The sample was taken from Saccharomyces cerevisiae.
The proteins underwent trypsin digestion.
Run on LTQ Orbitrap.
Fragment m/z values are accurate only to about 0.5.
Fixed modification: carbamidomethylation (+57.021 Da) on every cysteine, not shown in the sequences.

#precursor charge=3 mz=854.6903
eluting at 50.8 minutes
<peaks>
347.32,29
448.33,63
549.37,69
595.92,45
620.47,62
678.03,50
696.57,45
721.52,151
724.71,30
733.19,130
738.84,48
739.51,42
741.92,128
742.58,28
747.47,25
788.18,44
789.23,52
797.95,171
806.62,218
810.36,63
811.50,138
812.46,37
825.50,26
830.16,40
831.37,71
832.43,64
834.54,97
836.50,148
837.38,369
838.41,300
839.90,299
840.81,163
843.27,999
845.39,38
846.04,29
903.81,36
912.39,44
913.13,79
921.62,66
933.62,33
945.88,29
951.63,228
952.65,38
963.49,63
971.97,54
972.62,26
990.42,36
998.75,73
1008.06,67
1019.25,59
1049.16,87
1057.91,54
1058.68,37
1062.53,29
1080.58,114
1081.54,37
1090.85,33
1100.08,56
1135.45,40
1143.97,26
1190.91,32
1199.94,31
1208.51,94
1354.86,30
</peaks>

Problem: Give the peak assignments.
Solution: 347.32 y3; 448.33 y4; 549.37 y5; 620.47 y6; 678.03 b12++; 721.52 y7; 733.19 b13-H2O++ or b13-NH3++; 741.92 b13++; 747.47 y14++; 806.62 b14++; 825.50 b7; 921.62 b16++; 933.62 y9-H2O; 951.63 y9; 952.65 y9 isotope; 971.97 b17++; 1019.25 y19++; 1049.16 b19-H2O++; 1057.91 b19++; 1062.53 y10-H2O; 1080.58 y10; 1081.54 y10 isotope; 1208.51 b22++ or y11

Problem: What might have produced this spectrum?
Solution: DCLHPSDDENGNQETETATTAEK
ID confidence: almost certain

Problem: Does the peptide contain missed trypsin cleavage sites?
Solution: None were missed.